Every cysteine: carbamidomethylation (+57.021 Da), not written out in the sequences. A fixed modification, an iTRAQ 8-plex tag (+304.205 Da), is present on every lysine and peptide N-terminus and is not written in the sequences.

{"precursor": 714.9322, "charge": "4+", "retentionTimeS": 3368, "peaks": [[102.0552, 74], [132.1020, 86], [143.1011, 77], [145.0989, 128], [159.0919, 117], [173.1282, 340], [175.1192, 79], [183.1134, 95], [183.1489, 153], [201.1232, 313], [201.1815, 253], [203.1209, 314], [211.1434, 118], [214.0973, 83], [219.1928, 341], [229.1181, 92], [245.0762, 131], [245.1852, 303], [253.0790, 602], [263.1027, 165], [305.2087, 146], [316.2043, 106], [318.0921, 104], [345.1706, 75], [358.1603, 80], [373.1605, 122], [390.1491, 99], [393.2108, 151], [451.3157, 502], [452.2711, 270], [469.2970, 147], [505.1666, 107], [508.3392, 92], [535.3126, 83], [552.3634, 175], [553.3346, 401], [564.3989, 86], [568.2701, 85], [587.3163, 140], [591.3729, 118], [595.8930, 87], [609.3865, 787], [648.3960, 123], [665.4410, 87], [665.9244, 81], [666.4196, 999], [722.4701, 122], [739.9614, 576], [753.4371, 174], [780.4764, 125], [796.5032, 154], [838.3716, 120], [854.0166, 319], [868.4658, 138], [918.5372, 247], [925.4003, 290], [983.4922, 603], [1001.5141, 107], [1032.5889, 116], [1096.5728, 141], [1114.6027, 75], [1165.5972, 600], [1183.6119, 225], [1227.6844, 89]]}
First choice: EKAPAIIFIDELDAIGTK
Confidence: 0.90
Monoisotopic mass: 2855.6776 Da
Matched intensity: 34%
Cleavages seen: 11 of 17
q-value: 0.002
Protein match: AAA+ ATPase domain-containing protein (C7M84_010972, A0A3R7PLW6)
Taxon: Penaeus vannamei
Measured neutral mass: 2855.700 Da
Order not fixed by the main ion series: E1-A3, P4-I7, L12-D13
Ion assignments: 102.0552 is E immonium, 305.2087 is whole tag, 358.1603 is internal-IDE, 451.3157 is y1, 469.2970 is b3++, 552.3634 is y2, 591.3729 is y3-H2O, 609.3865 is y3, 666.4196 is b7++, 722.4701 is y4, 739.9614 is b8++, 796.5032 is b9++, 854.0166 is b10++, 918.5372 is b11++, 1032.5889 is b13++

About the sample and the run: Sample from Penaeus vannamei. The sample: material: hepatopancreas; treatment: white spot syndrome virus infection; time: 12 h post infection. enzyme=trypsin. For these measurements the instrument was Q Exactive HF.